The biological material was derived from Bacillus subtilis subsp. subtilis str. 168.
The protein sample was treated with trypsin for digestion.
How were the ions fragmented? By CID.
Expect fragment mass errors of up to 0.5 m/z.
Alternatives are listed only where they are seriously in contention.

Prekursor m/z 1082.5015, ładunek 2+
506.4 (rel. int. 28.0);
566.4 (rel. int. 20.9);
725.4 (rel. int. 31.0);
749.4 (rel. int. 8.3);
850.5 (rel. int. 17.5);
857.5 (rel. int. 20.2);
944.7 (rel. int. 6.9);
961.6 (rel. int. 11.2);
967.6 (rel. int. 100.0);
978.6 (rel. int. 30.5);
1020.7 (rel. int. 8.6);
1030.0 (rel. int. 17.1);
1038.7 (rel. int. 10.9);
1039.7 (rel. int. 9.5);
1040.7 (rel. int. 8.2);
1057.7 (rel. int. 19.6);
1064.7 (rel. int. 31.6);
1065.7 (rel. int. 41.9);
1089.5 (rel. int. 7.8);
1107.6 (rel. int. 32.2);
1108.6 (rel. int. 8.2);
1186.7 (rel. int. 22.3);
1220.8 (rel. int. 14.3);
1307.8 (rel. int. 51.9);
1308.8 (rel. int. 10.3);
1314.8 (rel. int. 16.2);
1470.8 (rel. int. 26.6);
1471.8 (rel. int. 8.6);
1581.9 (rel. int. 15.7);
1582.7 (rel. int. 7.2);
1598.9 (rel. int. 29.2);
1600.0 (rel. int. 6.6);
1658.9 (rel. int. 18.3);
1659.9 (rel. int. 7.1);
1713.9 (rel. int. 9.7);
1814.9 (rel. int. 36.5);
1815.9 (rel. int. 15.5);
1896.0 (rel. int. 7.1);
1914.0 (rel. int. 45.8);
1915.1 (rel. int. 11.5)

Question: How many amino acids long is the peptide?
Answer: 18 residues in total.

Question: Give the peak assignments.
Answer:
- 506.4: y4
- 749.4: y6
- 850.5: y7
- 978.6: y8
- 1107.6: y9
- 1220.8: y10
- 1307.8: y11
- 1470.8: y12
- 1598.9: y13
- 1713.9: y14
- 1814.9: y15
- 1914.0: y16
- 566.4: b5
- 944.7: b8
- 1057.7: b9
- 1186.7: b10
- 1314.8: b11
- 1658.9: b14
- 1089.5: y9-H2O
- 1581.9: y13-NH3
- 1896.0: y16-H2O
- 857.5: b7 or y14(2+)
- 1108.6: y9 iso1
- 1308.8: y11 iso1
- 1471.8: y12 iso1
- 1582.7: y13-NH3 iso1
- 1600.0: y13 iso1
- 1659.9: b14 iso1
- 1815.9: y15 iso1
- 1915.1: y16 iso1

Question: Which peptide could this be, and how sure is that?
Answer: HLVTDQYSLEQTQDAMER (firm)

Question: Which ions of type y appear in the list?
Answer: y4, y6, y7, y8, y9, y10, y11, y12, y13, y14, y15 and y16.

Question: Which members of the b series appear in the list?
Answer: b5, b8, b9, b10, b11 and b14.